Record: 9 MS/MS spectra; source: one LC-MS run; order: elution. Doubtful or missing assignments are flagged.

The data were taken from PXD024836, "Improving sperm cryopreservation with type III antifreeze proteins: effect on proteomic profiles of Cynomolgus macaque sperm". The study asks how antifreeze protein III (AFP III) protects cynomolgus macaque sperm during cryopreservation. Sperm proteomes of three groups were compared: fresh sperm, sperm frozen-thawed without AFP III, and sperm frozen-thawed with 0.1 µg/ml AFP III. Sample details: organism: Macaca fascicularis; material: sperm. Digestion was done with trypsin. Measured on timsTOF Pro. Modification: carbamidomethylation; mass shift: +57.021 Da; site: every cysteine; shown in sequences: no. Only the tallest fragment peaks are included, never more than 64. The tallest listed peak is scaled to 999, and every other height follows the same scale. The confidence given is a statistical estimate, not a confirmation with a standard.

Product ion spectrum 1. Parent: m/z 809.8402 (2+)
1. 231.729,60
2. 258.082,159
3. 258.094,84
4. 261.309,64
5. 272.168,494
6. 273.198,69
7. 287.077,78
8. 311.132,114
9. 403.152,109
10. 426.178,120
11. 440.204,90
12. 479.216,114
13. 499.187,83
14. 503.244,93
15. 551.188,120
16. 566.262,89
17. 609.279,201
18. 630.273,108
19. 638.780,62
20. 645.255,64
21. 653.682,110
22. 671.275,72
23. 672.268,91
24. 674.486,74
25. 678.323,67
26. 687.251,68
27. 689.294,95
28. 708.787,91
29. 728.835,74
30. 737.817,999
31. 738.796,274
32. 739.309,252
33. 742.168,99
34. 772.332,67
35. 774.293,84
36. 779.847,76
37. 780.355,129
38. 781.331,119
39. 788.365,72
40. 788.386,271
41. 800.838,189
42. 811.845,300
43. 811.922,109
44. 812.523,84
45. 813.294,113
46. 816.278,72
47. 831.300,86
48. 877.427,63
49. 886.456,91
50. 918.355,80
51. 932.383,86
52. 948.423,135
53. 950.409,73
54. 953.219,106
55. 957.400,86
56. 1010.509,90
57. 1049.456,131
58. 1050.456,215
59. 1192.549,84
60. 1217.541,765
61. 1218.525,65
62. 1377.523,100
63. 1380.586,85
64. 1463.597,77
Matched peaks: y2 = 272.168, y7 = 788.386, y8 = 948.423, y9 = 1049.456, y11 = 1217.541, y11^2+ = 609.279, y12^2+ = 689.294, y13^2+ = 737.817, y14^2+ = 781.331, b5 = 499.187, b7 = 671.275, b8 = 831.300, b9 = 918.355, y14-H2O^2+ = 772.332, b8-H2O = 813.294, precursor-H2O^2+ = 800.838, int. PCPA = 426.178, int. PCPATC = 687.251
Interpretation: GSPCPATCSSLNDPR (prob. 99%)
Elemental formula: C63H103N21O25S2
Bond coverage: 10 of 14
Measured neutral mass: 1617.666 Da
Cleavage: one end was not made by the enzyme
Order taken from the database: S10-D13, P14-R15

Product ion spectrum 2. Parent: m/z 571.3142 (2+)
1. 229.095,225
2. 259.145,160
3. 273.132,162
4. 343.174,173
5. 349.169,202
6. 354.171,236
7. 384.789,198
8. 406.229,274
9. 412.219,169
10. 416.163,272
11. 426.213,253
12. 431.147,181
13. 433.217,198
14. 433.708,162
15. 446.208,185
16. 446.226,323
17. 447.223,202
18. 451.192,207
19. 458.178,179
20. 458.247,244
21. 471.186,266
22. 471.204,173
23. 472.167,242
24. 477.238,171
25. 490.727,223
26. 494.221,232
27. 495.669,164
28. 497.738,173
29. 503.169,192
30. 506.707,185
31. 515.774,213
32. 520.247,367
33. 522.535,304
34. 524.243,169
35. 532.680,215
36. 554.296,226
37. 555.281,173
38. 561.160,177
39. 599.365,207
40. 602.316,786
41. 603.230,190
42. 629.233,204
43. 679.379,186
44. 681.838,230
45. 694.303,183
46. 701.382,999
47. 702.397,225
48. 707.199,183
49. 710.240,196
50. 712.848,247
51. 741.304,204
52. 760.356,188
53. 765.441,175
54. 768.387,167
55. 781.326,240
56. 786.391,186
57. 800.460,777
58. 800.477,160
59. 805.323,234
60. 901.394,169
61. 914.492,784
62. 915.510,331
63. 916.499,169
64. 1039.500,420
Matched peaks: y3 = 349.169, y4 = 446.226, y5 = 602.316, y6 = 701.382, y7 = 800.460, y8 = 914.492, b6-NH3 = 679.379
Interpretation: LNNVVRPSDK (prob. 99%)
Elemental formula: C48H84N16O16
Bond coverage: 6 of 9
Measured neutral mass: 1140.614 Da
Cleavage: one end was not made by the enzyme
Order taken from the database: L1-N2, S8-K10

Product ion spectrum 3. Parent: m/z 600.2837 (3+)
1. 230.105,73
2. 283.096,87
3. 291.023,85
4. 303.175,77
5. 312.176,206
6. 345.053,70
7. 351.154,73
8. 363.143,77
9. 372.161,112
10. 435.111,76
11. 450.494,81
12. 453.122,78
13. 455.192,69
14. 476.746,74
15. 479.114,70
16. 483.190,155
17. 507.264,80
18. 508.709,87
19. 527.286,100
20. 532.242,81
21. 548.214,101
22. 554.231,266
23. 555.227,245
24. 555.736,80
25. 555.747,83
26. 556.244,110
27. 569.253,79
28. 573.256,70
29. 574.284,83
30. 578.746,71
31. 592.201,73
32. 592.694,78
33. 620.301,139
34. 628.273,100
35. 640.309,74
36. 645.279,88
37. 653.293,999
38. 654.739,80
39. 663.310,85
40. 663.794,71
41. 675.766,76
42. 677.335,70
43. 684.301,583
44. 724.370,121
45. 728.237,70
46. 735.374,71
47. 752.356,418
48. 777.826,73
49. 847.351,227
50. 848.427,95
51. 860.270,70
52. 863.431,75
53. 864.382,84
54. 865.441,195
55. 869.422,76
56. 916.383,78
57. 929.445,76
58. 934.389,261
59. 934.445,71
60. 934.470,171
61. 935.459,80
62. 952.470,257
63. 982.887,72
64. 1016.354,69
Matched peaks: y2 = 312.176, y4 = 556.244, y6 = 684.301, y7 = 847.351, y8 = 934.389, b4 = 483.190, b5 = 554.231, b6 = 653.293, b7 = 752.356, b8 = 865.441, b9 = 952.470, b9^2+ = 476.746, y8-H2O = 916.383, b9-H2O = 934.470, a7 = 724.370, int. AYH = 372.161
Interpretation: (-18.01)-EAYHAVVLSYGAEDHR (prob. 55%)
Measured neutral mass: 1797.829 Da

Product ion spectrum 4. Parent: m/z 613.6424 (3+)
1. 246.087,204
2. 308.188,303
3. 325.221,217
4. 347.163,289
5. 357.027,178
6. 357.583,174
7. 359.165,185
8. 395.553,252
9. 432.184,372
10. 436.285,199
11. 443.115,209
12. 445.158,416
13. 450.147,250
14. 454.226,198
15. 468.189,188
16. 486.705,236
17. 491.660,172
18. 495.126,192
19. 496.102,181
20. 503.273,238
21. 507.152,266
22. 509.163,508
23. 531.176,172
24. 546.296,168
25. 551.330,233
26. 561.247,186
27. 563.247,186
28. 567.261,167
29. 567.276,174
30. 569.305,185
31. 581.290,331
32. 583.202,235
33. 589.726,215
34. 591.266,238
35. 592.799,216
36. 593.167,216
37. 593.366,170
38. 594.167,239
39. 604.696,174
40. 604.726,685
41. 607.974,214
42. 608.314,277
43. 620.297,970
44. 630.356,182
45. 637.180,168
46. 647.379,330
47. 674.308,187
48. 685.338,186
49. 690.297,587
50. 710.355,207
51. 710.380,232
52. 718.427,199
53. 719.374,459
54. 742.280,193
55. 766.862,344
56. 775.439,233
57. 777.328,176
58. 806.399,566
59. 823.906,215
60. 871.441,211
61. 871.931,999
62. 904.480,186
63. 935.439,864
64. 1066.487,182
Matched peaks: y5 = 620.297, y6 = 719.374, y7 = 806.399, y8 = 935.439, y10^2+ = 561.247, y16^2+ = 871.441, y16^3+ = 581.290, b3 = 308.188, b4 = 436.285, b6 = 647.379, b7 = 718.427, b8 = 775.439, b9 = 904.480, b6-NH3 = 630.356, precursor-NH3^3+ = 607.974, int. SVMN = 432.184, precursor-NH3^3+ isotope = 608.314
Interpretation: PPIKPNAGEESVMNLDK (prob. 99%)
Elemental formula: C79H131N21O27S
Bond coverage: 10 of 16
Measured neutral mass: 1837.905 Da
Cleavage: one end was not made by the enzyme
Order taken from the database: P2-I3, P5-N6, M13-K17

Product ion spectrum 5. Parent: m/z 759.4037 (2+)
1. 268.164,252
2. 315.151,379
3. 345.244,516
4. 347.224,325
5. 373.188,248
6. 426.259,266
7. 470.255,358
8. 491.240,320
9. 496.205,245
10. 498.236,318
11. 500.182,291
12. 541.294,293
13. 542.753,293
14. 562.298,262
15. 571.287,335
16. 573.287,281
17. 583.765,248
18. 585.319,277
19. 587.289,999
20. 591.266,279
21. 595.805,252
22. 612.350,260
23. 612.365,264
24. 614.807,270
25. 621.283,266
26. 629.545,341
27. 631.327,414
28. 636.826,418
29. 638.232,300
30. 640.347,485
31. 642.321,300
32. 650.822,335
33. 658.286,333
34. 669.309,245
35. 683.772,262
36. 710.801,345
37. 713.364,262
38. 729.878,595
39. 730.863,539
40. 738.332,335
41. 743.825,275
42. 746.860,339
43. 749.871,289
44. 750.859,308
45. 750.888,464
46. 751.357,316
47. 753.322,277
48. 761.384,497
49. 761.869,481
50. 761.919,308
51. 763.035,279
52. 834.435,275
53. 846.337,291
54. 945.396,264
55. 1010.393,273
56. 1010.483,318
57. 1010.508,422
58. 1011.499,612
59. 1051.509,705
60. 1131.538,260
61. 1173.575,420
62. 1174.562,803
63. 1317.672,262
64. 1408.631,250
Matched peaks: none made
Interpretation: no peptide assigned
Measured neutral mass: 1516.793 Da

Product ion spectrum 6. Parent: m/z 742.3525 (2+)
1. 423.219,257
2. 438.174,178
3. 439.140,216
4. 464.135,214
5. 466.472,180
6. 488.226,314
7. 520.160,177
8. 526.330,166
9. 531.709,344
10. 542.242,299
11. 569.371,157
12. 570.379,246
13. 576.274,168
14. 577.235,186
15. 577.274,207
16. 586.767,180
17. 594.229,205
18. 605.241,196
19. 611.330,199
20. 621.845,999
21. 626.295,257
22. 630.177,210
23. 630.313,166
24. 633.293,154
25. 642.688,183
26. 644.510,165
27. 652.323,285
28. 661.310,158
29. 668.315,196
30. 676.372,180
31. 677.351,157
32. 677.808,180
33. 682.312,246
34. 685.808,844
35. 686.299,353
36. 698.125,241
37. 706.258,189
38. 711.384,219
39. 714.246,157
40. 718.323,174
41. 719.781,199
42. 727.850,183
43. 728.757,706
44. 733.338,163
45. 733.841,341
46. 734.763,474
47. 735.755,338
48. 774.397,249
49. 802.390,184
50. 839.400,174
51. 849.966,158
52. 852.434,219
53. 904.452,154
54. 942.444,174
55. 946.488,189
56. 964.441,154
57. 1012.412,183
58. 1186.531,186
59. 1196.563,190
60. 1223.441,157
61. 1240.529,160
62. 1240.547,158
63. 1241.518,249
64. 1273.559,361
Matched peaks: y4 = 488.226, y6 = 682.312, y10^2+ = 586.767, y11 = 1273.559, y12^2+ = 685.808, b5 = 542.242, b7 = 802.390, b11 = 1240.547, a7 = 774.397, precursor-H2O^2+ = 733.338, precursor-NH3^2+ = 733.841
Interpretation: LPTDDFLGHEDPK (prob. 98%)
Elemental formula: C66H98N16O23
Bond coverage: 7 of 12
Measured neutral mass: 1482.690 Da
Cleavage: one end was not made by the enzyme
Order taken from the database: F6-L7, G8-H9, E10-D11, P12-K13

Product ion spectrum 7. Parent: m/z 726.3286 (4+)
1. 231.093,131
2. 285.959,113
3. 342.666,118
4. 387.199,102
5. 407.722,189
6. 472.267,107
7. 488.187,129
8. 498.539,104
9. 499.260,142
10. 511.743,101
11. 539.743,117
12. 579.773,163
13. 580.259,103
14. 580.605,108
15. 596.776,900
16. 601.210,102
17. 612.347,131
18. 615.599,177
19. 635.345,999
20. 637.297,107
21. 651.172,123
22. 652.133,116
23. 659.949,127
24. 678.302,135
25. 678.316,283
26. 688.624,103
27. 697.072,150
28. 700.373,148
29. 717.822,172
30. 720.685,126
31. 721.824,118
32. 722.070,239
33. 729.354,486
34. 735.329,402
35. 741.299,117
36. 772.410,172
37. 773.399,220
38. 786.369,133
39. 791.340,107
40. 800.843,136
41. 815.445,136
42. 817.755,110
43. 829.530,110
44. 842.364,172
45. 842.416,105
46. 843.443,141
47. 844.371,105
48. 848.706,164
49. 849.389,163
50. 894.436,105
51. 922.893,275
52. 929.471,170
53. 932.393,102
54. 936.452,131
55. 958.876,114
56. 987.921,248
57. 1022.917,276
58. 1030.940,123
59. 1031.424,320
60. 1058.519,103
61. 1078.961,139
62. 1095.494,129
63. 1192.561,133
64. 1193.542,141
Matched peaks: y5 = 635.345, y6 = 772.410, y8 = 1095.494, y9 = 1192.561, y9^2+ = 596.776, y10^2+ = 678.316, y11^2+ = 735.329, y14^2+ = 922.893, y14^3+ = 615.599, y16^2+ = 1030.940, y20^3+ = 848.706, b2 = 231.093, b6 = 729.354, b8 = 929.471, b9 = 1058.519, y8-NH3^2+ = 539.743, y12-NH3^2+ = 791.340, y17-NH3^2+ = 1078.961, precursor-H2O^4+ = 721.824, precursor-NH3^4+ = 722.070, int. CLL = 387.199
Interpretation: TEKPCLLSEYT(-18.01)ENYPCYHSYLPR (prob. 55%); TEKPCLLSEYTE(-18.01)NYPCYHSYLPR (prob. 30%)
The site of the modification is ambiguous.
Measured neutral mass: 2901.285 Da

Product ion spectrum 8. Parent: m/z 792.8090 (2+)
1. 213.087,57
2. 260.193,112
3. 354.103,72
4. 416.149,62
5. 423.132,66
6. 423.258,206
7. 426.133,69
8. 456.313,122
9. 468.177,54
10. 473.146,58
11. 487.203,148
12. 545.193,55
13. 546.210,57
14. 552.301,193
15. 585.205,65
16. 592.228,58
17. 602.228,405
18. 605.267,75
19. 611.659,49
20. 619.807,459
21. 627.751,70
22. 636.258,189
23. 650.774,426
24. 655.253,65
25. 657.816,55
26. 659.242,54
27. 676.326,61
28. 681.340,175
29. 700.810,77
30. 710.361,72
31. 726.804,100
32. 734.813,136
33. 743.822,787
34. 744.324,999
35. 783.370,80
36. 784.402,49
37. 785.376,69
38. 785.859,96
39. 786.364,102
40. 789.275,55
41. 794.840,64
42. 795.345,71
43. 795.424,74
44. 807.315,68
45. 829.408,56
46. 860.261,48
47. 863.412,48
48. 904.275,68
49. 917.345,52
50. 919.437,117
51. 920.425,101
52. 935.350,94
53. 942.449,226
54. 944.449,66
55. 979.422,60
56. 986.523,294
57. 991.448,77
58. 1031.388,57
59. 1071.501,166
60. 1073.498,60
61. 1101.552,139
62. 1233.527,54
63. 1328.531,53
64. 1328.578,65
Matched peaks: y2 = 260.193, y3 = 423.258, y4 = 552.301, y5 = 681.340, y7 = 942.449, y8 = 1071.501, b3 = 354.103, b7 = 904.275, y10-H3PO4^2+ = 650.774, b4-H3PO4 = 416.149, b5-H3PO4 = 545.193, b6-H3PO4 = 659.242, b8-H3PO4 = 935.350, precursor-H3PO4^2+ = 743.822, precursor-H3PO4^2+ isotope = 744.324
Interpretation: SVS(+79.97)CENFEEYLK (prob. 80%); S(+79.97)VSCENFEEYLK (prob. 15%)
The site of the modification is ambiguous.
Measured neutral mass: 1583.603 Da

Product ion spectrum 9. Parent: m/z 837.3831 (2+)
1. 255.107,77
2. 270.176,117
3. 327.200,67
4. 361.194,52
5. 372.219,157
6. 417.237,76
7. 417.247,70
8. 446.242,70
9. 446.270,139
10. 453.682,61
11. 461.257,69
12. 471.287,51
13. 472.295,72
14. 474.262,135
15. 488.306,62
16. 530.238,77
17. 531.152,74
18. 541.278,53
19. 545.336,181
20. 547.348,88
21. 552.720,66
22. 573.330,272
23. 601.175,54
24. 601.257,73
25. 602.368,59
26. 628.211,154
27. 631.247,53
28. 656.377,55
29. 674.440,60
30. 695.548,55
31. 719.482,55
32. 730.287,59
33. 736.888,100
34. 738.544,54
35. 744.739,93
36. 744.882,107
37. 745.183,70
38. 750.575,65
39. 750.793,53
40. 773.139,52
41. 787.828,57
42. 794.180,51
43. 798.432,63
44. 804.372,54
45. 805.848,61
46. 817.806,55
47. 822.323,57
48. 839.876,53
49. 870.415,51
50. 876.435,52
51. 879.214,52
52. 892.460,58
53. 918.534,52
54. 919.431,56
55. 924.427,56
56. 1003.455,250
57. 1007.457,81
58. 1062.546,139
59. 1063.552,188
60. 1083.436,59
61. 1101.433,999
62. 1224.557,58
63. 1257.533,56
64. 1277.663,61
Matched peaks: y4 = 531.152, y5 = 628.211, y10 = 1101.433, y12 = 1257.533, b3 = 270.176, b4 = 417.247, b5 = 474.262, b6 = 573.330, b9 = 798.432, y5-H3PO4 = 530.238, y10-H3PO4 = 1003.455, y10-H2O = 1083.436, a5 = 446.270, a6 = 545.336
Interpretation: GVLFGVPGAFTPGCS(+79.97)K (prob. 75%)
Measured neutral mass: 1672.752 Da